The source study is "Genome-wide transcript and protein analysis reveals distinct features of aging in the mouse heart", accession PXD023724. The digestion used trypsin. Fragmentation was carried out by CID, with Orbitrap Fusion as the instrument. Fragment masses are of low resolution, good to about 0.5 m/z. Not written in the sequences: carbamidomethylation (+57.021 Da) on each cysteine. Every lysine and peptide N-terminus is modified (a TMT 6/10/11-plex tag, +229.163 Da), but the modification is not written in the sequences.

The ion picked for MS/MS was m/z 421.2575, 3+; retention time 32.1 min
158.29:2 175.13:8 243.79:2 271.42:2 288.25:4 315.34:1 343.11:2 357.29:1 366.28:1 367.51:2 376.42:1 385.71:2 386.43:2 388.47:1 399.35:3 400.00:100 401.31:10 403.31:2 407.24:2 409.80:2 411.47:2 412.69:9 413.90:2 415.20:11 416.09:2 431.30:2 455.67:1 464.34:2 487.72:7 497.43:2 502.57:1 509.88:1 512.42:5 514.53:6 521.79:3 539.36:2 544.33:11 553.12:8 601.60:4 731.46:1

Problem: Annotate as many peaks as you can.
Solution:
ion	m/z
y1	175.13
y2	288.25
y3	401.31
y5	601.60
b7²⁺	544.33
y1-NH3	158.29
p-H2O³⁺	415.20

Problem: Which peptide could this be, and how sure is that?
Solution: {"RQM(ox)SLLLR": 0.99}

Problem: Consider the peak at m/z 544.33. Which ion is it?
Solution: mz=544.33; ion=b7²⁺; description=the first 7 residues (RQMSLLL), charge 2+